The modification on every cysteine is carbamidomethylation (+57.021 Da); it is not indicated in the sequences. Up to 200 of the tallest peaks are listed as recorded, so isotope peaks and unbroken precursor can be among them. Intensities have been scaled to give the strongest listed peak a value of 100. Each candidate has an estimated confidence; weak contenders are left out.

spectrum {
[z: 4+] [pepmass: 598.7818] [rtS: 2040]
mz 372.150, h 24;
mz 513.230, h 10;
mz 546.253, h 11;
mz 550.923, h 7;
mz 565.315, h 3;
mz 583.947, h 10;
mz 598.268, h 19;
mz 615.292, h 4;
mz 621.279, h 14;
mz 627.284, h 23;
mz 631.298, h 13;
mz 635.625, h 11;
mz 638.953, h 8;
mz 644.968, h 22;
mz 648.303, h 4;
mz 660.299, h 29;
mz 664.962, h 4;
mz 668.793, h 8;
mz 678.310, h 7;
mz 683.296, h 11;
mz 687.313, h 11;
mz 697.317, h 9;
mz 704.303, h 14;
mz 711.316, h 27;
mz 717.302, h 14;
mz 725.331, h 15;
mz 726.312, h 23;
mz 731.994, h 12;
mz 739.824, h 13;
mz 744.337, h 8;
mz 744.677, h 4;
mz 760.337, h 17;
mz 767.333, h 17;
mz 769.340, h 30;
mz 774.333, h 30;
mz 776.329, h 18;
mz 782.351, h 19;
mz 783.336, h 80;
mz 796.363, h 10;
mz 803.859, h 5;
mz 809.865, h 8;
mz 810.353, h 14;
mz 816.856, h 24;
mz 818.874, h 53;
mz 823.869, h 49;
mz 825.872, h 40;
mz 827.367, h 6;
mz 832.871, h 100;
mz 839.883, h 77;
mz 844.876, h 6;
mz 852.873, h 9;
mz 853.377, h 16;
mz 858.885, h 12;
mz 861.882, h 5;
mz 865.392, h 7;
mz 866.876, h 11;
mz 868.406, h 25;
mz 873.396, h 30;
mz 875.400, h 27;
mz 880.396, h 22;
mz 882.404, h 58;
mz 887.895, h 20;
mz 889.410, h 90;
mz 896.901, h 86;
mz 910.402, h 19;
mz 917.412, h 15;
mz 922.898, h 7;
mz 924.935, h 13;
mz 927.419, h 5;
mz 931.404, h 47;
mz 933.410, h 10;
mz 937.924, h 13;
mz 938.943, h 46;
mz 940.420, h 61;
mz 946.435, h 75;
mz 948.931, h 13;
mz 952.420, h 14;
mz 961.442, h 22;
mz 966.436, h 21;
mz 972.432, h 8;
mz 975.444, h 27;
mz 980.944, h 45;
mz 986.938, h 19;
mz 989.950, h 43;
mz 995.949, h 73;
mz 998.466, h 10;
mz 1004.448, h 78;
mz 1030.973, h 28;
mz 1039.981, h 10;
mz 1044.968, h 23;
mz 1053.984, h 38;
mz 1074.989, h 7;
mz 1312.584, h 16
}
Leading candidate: no peptide assigned
Measured neutral mass: 2391.098 Da

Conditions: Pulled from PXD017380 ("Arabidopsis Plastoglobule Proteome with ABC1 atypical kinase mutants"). organism=Arabidopsis thaliana. Recorded for this sample: strain: Col-0; time: 2.5 weeks growth; medium: soil, 16 hour photoperiod. The peptides result from digestion with trypsin. Mass spectrometer: Q Exactive.